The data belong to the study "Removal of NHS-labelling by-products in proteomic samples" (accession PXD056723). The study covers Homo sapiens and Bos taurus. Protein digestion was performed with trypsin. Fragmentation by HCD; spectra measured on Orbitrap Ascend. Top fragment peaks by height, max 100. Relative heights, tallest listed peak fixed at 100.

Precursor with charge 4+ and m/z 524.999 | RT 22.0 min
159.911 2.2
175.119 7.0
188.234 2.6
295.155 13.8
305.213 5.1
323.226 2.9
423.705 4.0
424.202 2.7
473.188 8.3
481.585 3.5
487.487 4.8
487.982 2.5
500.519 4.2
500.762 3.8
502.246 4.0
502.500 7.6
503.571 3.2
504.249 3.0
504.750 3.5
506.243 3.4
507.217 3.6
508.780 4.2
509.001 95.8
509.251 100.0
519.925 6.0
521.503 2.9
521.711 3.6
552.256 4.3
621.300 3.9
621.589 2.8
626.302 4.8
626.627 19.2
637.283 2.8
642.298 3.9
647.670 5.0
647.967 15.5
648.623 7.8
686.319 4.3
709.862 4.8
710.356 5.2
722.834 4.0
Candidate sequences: {"(tmtpro)-M(ox)EQERQEQEERER": "good"}
Molecular formula: C76[13C]7H138N26[15N]2O33S | Bonds covered: 5 of 12
Peak assignments: 175.12: y1, 295.16: y4(2+), 305.21: tag ion, 423.71: y6(2+), 506.24: y11(3+), 509.00: parent-64(4+), 509.25: parent-64(4+) M+1, 552.26: y8(2+), 621.30: y9-18(2+), 626.30: b7(2+), 686.32: y10-17(2+)